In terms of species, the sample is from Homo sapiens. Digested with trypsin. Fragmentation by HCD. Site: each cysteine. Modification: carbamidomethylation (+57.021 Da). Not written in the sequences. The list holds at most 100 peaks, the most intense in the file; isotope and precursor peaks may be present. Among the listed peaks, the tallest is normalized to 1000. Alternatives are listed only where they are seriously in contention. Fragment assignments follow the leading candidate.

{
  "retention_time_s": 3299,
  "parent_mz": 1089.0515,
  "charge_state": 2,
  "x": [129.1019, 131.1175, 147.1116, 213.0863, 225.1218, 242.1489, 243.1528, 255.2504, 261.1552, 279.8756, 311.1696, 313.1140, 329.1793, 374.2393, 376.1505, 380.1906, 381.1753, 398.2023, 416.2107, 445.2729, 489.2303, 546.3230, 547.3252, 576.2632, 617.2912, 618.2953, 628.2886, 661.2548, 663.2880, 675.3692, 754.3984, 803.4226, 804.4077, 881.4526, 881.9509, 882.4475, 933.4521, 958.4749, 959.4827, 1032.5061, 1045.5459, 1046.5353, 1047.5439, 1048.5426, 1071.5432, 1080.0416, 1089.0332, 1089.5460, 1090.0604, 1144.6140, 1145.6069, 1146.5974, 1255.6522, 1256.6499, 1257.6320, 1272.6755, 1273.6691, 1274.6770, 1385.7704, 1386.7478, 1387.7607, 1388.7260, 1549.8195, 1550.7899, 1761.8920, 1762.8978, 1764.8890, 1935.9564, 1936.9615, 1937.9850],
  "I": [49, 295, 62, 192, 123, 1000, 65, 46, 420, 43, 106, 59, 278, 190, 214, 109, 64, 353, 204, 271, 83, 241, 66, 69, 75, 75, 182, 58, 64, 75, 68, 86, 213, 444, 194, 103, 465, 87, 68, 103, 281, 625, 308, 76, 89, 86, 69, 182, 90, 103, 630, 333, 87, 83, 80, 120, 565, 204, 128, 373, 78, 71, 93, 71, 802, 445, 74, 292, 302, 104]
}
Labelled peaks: 147.1116: y1 +K; 261.1552: y2 +N; 374.2393: y3 +L; 445.2729: y4 +A; 546.3230: y5 +T; 675.3692: y6 +Q(+0.98); 804.4077: y7 +E; 933.4521: y8 +E; 1046.5353: y9 +L; 1145.6069: y10 +V; 1273.6691: y11 +Q; 1386.7478: y12 +L; 1549.8195: y13 +Y; 1761.8920: y15 +PD; 881.4526: y15++; 1935.9564: y17 +SS; 242.1489: b2 +LQ; 329.1793: b3 +S; 416.2107: b4 +S; 628.2886: b6 +PD; 1032.5061: b9 +YLQ; 129.1019: y1-H2O; 1255.6522: y11-H2O; 225.1218: b2-NH3; 311.1696: b3-H2O; 398.2023: b4-H2O; 1080.0416: parent-H2O++; 213.0863: PD internal; 376.1505: PDY internal; 489.2303: PDYL internal; 617.2912: PDYLQ internal; 243.1528: b2 isotope; 547.3252: y5 isotope; 881.9509: y15++ isotope; 882.4475: y15++ 2nd isotope; 1047.5439: y9 isotope; 1048.5426: y9 2nd isotope; 1256.6499: y11-H2O isotope; 1274.6770: y11 isotope; 1387.7607: y12 isotope; 1762.8978: y15 isotope; 1936.9615: y17 isotope
ID: LQSSPDYLQVLEEQ(+0.98)TALNK [confident]
Calculated mass: 2176.0899 Da
Error: -0.7 ppm
Protein match: SLIT and NTRK-like protein 4 (SLITRK4, Q8IW52)
Location: 818-836
Observed mass: 2176.088 Da
Residues the ladder does not order: L1-Q2, P5-D6